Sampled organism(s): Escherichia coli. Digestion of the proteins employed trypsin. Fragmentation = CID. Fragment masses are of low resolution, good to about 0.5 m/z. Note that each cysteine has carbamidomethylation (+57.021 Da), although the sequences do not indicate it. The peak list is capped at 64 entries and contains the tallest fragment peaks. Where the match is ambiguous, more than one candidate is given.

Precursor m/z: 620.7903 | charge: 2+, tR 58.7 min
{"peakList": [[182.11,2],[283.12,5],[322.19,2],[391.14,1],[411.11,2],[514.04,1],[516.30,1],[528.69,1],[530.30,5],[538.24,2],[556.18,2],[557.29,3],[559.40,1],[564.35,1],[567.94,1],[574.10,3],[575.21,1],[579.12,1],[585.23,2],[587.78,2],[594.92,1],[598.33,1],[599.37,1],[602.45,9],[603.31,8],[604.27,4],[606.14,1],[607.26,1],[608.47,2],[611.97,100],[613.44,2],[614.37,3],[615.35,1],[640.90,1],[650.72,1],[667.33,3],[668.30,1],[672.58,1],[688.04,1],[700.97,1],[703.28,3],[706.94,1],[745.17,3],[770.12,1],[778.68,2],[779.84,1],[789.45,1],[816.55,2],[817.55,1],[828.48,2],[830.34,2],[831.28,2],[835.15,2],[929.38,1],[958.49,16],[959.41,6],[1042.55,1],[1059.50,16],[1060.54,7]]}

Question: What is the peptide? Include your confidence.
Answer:
  LPTPEEYQTY [99%]

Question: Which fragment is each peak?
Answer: 182.11 y(1), 283.12 y(2), 411.11 y(3), 538.24 b(5), 556.18 y(4)-H2O, 557.29 y(4)-NH3, 574.10 y(4), 575.21 y(4) isotope, 611.97 precursor-H2O++, 667.33 b(6), 668.30 b(6) isotope, 703.28 y(5), 958.49 b(8), 959.41 b(8) isotope, 1059.50 b(9), 1060.54 b(9) isotope

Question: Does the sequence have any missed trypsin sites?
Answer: No, none.